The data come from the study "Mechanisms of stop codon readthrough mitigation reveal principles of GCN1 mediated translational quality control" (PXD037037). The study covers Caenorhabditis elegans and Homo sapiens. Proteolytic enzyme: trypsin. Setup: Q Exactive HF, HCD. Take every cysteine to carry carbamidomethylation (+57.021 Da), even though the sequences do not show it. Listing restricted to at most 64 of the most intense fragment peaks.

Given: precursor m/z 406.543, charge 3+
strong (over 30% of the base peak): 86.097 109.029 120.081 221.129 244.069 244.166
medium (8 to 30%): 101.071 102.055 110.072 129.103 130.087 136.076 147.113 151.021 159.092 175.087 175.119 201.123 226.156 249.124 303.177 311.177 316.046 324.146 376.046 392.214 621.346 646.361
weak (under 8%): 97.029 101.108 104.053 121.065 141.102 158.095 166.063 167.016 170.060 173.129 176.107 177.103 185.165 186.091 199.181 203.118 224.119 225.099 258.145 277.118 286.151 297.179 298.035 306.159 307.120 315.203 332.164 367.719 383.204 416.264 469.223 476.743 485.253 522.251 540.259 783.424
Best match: TFWHSIMAPK (99%)
Modifications: none
Chemical formula: C58H84N14O13S
Calculated mass: 1216.6063 Da
Explained intensity: 58%
Cleavages seen: 6 of 9
Residues the ladder does not order: T1-F2, S5-M7
Fragment annotation: imm L/I at 86.097; imm K at 101.108; imm M at 104.053; imm H at 110.072; imm F at 120.081; y1-H2O at 129.103; y1-NH3 at 130.087; y1 at 147.113; imm W at 159.092; internal-SI-CO at 173.129; internal-SI at 201.123; a2 at 221.129; internal-HS at 225.099; y2-H2O at 226.156; y2 at 244.166; b2 at 249.124; y3 at 315.203; internal-WH at 324.146; internal-SIM at 332.164; y7-H2O(2+) at 383.204; y7(2+) at 392.214; internal-HSIM at 469.223; y8-NH3(2+) at 476.743; y8(2+) at 485.253; y6 at 646.361; y7 at 783.424